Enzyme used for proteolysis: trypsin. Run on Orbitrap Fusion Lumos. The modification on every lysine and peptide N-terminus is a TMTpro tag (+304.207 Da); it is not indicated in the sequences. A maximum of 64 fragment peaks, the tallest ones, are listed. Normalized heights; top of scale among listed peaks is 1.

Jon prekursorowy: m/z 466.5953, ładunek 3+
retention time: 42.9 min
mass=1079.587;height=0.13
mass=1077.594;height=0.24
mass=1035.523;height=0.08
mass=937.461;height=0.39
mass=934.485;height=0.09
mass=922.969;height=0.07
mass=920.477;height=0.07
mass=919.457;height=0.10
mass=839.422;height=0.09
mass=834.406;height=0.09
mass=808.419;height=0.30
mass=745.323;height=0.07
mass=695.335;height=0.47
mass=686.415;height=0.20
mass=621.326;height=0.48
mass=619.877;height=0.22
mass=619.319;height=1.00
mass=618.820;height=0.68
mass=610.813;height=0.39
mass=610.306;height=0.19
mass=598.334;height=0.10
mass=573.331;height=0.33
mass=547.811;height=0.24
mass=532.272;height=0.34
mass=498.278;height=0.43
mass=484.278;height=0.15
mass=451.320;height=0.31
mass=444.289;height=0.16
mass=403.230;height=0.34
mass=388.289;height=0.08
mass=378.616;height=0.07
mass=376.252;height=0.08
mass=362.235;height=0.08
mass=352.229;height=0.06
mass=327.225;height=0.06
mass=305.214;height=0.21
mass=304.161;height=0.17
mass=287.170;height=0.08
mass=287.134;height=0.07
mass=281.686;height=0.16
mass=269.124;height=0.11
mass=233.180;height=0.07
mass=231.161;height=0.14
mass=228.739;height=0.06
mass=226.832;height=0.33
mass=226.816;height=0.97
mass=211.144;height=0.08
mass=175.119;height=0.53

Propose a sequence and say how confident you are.
#1 RELYEVER	0.99

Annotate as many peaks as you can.
175.12 y1
695.34 y5
498.28 b5++
937.46 y7
403.23 y3
532.27 y4
573.33 b2-NH3
808.42 y6
1077.59 b6-NH3
547.81 b6++
305.21 intact tag
686.42 b3-NH3
304.16 y2
231.16 b1++
919.46 y7-H2O
287.17 b2-NH3++
287.13 y2-NH3

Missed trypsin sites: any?
1 in total, after R1.

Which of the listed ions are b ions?
b1, b5 and b6.

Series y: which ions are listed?
y1, y2, y3, y4, y5, y6 and y7.